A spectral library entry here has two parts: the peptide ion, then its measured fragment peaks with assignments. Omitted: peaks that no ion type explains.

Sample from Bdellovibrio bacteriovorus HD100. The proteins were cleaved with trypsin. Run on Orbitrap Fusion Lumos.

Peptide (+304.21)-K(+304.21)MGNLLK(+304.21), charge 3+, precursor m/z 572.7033
(305.214 m/z, 29) [cleaved tag]
(369.263 m/z, 20) [b1++]
(434.783 m/z, 12) [b2++]
(451.320 m/z, 100) [y1]
(463.292 m/z, 8) [b3++]
(520.314 m/z, 54) [b4++]
(564.404 m/z, 53) [y2]
(567.032 m/z, 14) [precursor-NH3+++]
(576.857 m/z, 47) [b5++]
(633.398 m/z, 38) [b6++]
(677.489 m/z, 19) [y3]
(848.554 m/z, 28) [y5]
(979.593 m/z, 37) [y6]
(1039.623 m/z, 17) [b4]
(1152.705 m/z, 13) [b5]
(1265.787 m/z, 9) [b6]
Probability correct: 99%

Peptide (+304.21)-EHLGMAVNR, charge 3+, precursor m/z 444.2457
(110.071 m/z, 42) [immonium H]
(175.119 m/z, 23) [y1]
(260.105 m/z, 9) [internal-GMA]
(272.136 m/z, 10) [y2-NH3]
(286.161 m/z, 33) [b2++]
(305.214 m/z, 4) [cleaved tag]
(342.703 m/z, 3) [b3++]
(359.175 m/z, 3) [internal-GMAV]
(371.215 m/z, 21) [b4++]
(388.228 m/z, 7) [y3]
(406.262 m/z, 10) [a1]
(434.256 m/z, 95) [b1]
(459.267 m/z, 18) [y4]
(472.251 m/z, 4) [b6++]
(543.321 m/z, 15) [a2]
(571.315 m/z, 50) [b2]
(590.307 m/z, 18) [y5]
(630.299 m/z, 5) [y6-NH3]
(647.328 m/z, 100) [y6]
(760.411 m/z, 24) [y7]
(897.469 m/z, 5) [y8]
Probability correct: 99%

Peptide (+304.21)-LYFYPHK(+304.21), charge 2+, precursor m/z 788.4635
(305.214 m/z, 33) [cleaved tag]
(390.304 m/z, 18) [a1]
(418.298 m/z, 58) [b1]
(451.319 m/z, 69) [y1]
(581.361 m/z, 25) [b2]
(588.376 m/z, 23) [y2]
(685.431 m/z, 100) [y3]
(728.431 m/z, 46) [b3]
(848.492 m/z, 13) [y4]
(863.498 m/z, 16) [a4]
(891.485 m/z, 47) [b4]
(1158.619 m/z, 24) [y6]
Probability correct: 99%

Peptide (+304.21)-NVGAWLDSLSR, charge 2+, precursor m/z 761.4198
(203.066 m/z, 3) [internal-DS]
(245.124 m/z, 7) [y2-NH3]
(305.213 m/z, 7) [cleaved tag]
(358.205 m/z, 5) [y3-NH3]
(375.231 m/z, 5) [y3]
(419.258 m/z, 23) [b1]
(444.256 m/z, 4) [y4-H2O]
(462.266 m/z, 100) [y4]
(490.330 m/z, 7) [a2]
(518.327 m/z, 8) [b2]
(575.345 m/z, 9) [b3]
(577.294 m/z, 5) [y5]
(646.381 m/z, 24) [b4]
(690.373 m/z, 4) [y6]
(752.415 m/z, 7) [precursor-H2O++]
(752.906 m/z, 14) [precursor-NH3++]
(804.467 m/z, 5) [a5]
(832.465 m/z, 16) [b5]
(876.453 m/z, 6) [y7]
(947.495 m/z, 4) [y8]
(1004.512 m/z, 21) [y9]
(1060.580 m/z, 18) [b7]
(1103.585 m/z, 8) [y10]
(1347.698 m/z, 7) [b10]
(1348.691 m/z, 9) [b10 isotope]
Probability correct: 99%